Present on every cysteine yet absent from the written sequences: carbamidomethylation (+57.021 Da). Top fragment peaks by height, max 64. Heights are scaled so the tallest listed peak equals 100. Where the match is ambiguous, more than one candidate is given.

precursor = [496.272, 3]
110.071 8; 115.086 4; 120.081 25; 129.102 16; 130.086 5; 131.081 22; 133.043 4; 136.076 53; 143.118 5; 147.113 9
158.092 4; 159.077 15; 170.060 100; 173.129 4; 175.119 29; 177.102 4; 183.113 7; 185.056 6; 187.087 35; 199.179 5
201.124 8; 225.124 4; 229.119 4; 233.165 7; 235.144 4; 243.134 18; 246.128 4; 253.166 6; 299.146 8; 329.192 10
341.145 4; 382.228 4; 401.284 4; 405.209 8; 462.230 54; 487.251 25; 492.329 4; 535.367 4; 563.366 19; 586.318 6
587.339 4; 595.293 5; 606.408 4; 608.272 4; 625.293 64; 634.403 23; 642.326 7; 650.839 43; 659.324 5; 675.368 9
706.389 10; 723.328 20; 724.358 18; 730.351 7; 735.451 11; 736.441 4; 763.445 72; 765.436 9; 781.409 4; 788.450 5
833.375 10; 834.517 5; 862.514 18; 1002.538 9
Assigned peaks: no ion series assigned
Possible peptides: unidentified
Measured neutral mass: 1485.794 Da

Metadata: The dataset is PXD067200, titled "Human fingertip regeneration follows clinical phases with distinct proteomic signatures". The sample was obtained from Homo sapiens. Recorded for this sample: material: wound fluid; clinical group: fingertip amputation wound; treatment: silicone finger cap. The digesting enzyme was trypsin. The measurements were made on Q Exactive HF.